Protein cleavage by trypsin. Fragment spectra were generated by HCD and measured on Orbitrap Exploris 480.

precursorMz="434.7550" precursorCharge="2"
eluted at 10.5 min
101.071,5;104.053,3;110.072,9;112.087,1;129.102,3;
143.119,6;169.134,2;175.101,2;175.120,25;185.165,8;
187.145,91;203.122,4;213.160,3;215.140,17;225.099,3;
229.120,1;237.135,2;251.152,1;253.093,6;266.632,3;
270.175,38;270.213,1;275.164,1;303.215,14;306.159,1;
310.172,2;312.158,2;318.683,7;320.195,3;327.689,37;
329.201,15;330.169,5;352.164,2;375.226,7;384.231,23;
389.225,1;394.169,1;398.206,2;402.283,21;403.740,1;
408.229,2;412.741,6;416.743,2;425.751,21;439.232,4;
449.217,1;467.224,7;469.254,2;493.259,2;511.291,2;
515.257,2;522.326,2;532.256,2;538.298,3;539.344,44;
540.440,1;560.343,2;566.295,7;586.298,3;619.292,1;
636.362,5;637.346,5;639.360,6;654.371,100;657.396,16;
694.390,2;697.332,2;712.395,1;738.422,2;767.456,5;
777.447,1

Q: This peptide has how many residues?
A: Its length is 7 residues.

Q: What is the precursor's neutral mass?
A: Multiplying (m/z − 1.00728) by 2 gives a neutral mass of 867.495 Da.

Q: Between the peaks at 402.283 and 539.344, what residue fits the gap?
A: For a gap of 137.061, the match is histidine (H), with residue mass 137.059.

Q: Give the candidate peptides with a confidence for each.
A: TLDHVKR
P(correct): 0.99

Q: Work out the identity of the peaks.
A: 175.120 = y1; 303.215 = y2; 402.283 = y3; 539.344 = y4; 270.175 = y4^2; 654.371 = y5; 327.689 = y5^2; 767.456 = y6; 384.231 = y6^2; 215.140 = b2; 330.169 = b3; 467.224 = b4; 566.295 = b5; 694.390 = b6; 636.362 = y5-18; 637.346 = y5-17; 318.683 = y5-18^2; 375.226 = y6-18^2; 312.158 = b3-18; 449.217 = b4-18; 187.145 = a2; 439.232 = a4; 538.298 = a5; 425.751 = parent-18^2; 225.099 = int. DH-28; 229.120 = int. LD; 237.135 = int. HV; 253.093 = int. DH; 352.164 = int. DHV; 110.072 = imm H; 112.087 = imm R-17

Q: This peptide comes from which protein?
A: FAD-binding protein (GFC01_12280, A0A6N7IV60, Desulfofundulus thermobenzoicus), residues 499 to 505 (not unique: other genes encoding it, 1).

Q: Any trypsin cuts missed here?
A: Uncut after K6; total 1.

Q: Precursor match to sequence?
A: Expected m/z 434.7536; deviation +3.2 ppm.

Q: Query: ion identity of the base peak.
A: mz=654.371; ion=y5; description=the last 5 residues (DHVKR), charge 1+